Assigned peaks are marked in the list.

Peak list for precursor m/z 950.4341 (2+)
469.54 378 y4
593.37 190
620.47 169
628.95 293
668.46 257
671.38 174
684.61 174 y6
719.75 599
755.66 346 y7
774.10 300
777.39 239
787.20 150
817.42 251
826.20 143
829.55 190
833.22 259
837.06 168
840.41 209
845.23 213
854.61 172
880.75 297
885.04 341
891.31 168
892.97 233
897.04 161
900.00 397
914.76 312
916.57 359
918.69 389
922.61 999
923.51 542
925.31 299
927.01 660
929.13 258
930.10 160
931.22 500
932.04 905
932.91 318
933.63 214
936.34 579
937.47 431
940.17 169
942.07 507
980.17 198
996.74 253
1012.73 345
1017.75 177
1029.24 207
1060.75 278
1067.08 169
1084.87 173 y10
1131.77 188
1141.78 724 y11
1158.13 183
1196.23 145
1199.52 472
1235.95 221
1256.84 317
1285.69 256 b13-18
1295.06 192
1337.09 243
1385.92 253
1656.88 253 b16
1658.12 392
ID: AEEDAENGEAEASKPQPK
Est. probability: 90%
Also possible: nothing close
PTMs: none; Explained intensity: 12%; Bonds covered: 6 of 17; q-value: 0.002; Measured neutral mass: 1898.854 Da; Residues whose order the peaks leave open: A1-N7, E9-E11, S13-K14, P15-Q16, P17-K18

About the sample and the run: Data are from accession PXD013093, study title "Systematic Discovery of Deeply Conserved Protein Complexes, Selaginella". This one is from Selaginella moellendorffii. Experimental condition: run type: fraction series; material: green tissue; extract: native protein extract, size exclusion chromatography; fraction: SEC fraction 12. Protease: trypsin. The mass spectrometer was Orbitrap Fusion Lumos. Low-resolution MS/MS; allow 0.5 m/z on fragment masses.